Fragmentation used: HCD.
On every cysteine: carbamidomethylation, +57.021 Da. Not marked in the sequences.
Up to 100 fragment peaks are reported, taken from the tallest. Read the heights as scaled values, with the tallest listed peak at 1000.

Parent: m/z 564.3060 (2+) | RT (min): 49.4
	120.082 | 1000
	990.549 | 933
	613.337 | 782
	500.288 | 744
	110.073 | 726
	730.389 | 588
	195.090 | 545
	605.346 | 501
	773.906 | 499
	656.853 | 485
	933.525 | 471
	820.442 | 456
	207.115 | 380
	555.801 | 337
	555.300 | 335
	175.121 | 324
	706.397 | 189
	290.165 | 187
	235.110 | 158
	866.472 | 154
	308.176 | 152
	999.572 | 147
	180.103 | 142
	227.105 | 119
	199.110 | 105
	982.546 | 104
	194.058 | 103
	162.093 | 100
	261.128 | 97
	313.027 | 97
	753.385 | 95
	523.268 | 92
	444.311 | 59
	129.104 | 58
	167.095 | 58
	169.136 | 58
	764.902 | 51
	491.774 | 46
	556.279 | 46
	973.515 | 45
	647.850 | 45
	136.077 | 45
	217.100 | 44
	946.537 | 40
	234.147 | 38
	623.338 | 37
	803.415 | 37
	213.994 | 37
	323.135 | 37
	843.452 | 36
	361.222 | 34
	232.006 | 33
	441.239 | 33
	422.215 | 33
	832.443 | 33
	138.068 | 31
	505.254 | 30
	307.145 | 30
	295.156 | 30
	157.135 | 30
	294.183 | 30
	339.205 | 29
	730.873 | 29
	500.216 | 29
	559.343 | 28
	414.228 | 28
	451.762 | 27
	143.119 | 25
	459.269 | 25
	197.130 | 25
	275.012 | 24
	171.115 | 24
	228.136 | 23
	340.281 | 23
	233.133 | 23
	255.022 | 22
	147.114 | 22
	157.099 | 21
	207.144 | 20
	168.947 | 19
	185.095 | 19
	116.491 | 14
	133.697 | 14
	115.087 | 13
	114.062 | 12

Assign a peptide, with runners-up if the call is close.
HGLNTPFSVR
Chance of being right: 0.99

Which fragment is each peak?
110.07,Imm-H
120.08,Imm-F
143.12,int GL-CO
167.10,a2
171.12,int GL
175.12,y1
195.09,b2
199.11,int TP
207.12,int FS-CO
217.10,int FS-H2O
228.14,int LN
235.11,int FS
290.17,b3-H2O
308.18,b3
361.22,y3
422.22,b4
505.25,b5-H2O
523.27,b5
555.30,parent-H2O++
555.80,parent-H2O++ isotope
605.35,y5
706.40,y6
803.42,y7-NH3
820.44,y7
933.53,y8
973.52,y9-NH3
990.55,y9

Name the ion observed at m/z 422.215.
m/z 422.215: b4, the first 4 residues (HGLN), charge 1+.

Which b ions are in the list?
b2, b3, b4 and b5.

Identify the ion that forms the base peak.
m/z 120.082, ion Imm-F, the immonium ion of phenylalanine.

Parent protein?
PDCD10 and GCKIII kinases-associated protein 1 (PGCKA1, Q8IY42), residues 227 to 236.